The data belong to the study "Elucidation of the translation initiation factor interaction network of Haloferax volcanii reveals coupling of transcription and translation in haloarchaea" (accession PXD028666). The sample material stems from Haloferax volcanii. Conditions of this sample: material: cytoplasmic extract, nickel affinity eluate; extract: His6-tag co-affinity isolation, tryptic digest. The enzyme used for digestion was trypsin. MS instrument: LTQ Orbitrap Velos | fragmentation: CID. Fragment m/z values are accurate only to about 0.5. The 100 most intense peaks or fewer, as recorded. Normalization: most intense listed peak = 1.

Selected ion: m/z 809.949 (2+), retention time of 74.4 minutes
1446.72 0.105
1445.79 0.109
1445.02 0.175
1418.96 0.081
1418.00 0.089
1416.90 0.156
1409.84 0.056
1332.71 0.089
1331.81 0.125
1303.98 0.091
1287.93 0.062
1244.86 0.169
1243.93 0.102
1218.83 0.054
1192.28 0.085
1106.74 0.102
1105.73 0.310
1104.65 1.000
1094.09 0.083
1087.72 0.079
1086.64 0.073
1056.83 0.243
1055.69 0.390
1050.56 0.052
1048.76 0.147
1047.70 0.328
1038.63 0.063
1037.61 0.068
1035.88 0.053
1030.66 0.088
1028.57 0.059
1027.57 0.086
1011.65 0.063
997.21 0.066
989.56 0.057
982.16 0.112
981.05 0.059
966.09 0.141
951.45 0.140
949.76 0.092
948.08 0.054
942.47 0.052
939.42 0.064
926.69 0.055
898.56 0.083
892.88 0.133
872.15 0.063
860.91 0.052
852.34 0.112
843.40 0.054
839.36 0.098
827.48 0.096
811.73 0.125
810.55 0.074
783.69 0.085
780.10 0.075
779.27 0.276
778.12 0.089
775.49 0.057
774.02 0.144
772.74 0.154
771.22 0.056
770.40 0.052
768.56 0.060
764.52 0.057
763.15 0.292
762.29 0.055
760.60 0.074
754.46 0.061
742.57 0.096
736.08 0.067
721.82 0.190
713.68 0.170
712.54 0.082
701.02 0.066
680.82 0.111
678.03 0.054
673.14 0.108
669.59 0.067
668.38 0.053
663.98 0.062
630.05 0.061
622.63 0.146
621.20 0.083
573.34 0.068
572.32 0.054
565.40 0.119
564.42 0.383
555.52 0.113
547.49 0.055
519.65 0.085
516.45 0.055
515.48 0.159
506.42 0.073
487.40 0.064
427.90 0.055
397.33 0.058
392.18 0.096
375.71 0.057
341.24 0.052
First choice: SATVRGPGTVEYLLR
Estimated confidence: 0.99
Competing matches: nothing close
PTMs: none
Molecular formula: C71H119N21O22
Share of listed intensity explained: 41%
Backbone bonds with an ion: 9 of 14
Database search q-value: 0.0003
Residues whose order the peaks leave open: S1-R5, G8-T9
Assignments: [(341.24, "b4-H2O"), (487.40, "a5"), (515.48, "b5"), (516.45, "b5 isotope"), (547.49, "y4-NH3"), (564.42, "y4"), (565.40, "y4 isotope"), (572.32, "b6"), (669.59, "b7"), (775.49, "y6-NH3"), (827.48, "b9"), (926.69, "b10"), (1030.66, "y9-NH3"), (1037.61, "b11-H2O"), (1047.70, "y9"), (1048.76, "y9 isotope"), (1055.69, "b11"), (1056.83, "b11 isotope"), (1086.64, "y10-H2O"), (1087.72, "y10-NH3"), (1104.65, "y10"), (1105.73, "y10 isotope"), (1218.83, "b12"), (1331.81, "b13"), (1332.71, "b13 isotope"), (1416.90, "a14"), (1445.02, "b14")]